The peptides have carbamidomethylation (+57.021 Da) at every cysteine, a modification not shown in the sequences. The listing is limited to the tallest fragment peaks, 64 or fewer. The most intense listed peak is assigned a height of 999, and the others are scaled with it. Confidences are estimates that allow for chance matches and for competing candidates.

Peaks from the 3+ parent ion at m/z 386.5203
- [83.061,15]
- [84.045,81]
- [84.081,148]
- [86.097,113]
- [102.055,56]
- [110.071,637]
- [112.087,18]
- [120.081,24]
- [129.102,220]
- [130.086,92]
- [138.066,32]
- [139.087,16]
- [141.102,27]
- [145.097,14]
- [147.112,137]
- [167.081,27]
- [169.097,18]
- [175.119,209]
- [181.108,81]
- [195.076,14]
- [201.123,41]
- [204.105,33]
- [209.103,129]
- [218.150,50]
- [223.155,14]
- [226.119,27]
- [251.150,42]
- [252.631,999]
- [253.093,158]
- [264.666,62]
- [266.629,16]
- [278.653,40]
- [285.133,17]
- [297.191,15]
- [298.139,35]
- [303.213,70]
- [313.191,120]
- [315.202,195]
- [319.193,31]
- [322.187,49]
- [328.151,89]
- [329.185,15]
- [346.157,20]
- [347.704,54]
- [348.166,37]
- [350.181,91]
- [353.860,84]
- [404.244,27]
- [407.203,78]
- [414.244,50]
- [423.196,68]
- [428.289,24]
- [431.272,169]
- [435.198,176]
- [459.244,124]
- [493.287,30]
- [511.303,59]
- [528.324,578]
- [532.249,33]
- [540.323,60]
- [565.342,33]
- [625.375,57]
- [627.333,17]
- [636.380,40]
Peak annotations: y1 +R (175.119), y2 +K (303.213), y3 +Q (431.272), y4 +P (528.324), y4++ (264.666), y5 +P (625.375), y5++ (313.191), b2 +HD (253.093), y3-NH3 (414.244), y4-NH3 (511.303), y6-H3PO4++ (347.704), y7-H3PO4++ (404.244), b3-H2O (348.166), b4-H3PO4 (435.198), b5-H3PO4 (532.249), b5-H3PO4++ (266.629), precursor-H3PO4+++ (353.860), int PQ (226.119), Q-NH3 immonium (84.045), K-NH3 immonium (84.081), L/I immonium (86.097), H immonium (110.071), R-NH3 immonium (112.087)
Peptide call: HDLS[+79.9663]PPQKR
ID confidence: 0.99
Mods: phosphorylation on S4 | Matched intensity: 49% | Bonds covered: 6 of 8 | Order not fixed by the main ion series: H1-D2, L3-S4

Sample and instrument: The sample is from Xenopus tropicalis. Sample conditions: material: whole embryo lysate, soluble fraction; genotype: wild type; treatment: uninjected control; time: stage 12. The spectra were recorded on LTQ Orbitrap Elite.